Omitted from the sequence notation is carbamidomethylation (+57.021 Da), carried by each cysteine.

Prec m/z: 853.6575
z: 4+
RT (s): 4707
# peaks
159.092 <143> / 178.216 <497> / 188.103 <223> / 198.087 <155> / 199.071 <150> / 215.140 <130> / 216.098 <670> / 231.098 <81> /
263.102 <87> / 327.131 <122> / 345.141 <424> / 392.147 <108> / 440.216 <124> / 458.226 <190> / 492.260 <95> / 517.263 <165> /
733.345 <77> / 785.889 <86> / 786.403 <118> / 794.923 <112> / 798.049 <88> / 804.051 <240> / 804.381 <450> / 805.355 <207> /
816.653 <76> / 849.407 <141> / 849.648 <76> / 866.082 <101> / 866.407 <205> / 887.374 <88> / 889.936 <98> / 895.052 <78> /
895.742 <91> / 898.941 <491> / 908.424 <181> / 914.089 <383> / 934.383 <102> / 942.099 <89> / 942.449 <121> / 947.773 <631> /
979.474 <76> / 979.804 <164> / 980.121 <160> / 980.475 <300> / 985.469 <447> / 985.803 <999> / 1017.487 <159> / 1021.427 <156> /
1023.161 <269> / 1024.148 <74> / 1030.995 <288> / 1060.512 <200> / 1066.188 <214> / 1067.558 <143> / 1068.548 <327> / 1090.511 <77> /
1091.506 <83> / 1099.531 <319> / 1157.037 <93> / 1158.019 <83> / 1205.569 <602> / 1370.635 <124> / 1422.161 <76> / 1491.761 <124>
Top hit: NTEILTGSWPDHTYPEGTEAIYKCRPGYR (high, 99%)
Mass error: +0.6 ppm
Explained intensity: 68%
Backbone bonds with an ion: 15 of 28
Measured neutral mass: 3410.601 Da
Fragment assignments: 159.09: immonium W, 188.10: a2, 198.09: b2-H2O, 199.07: b2-NH3, 215.14: internal-LT, 216.10: b2, 231.10: internal-TE, 327.13: b3-H2O, 345.14: b3, 440.22: b4-H2O, 458.23: b4, 492.26: y4, 733.35: y18 3+, 785.89: y13 2+, 804.05: y20 3+, 804.38: y20 3+ isotope, 849.41: p-NH3 4+, 866.08: y21 3+, 889.94: y15-H2O 2+, 898.94: y15 2+, 914.09: y23 3+, 947.77: y24 3+, 980.48: y16 2+, 985.47: y25 3+, 985.80: y25 3+ isotope, 1023.16: y26 3+, 1031.00: y17 2+, 1066.19: y27 3+, 1090.51: y18-H2O 2+, 1091.51: b20-H2O 2+, 1099.53: b10, 1157.04: b21 2+, 1205.57: y20 2+, 1370.64: y23 2+

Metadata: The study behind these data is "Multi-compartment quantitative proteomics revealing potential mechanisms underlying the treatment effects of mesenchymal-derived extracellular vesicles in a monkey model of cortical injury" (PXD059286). The biological source of the sample is Macaca mulatta. Peptides were generated by digestion with trypsin. Instrument: Orbitrap Fusion Lumos; fragmentation: HCD.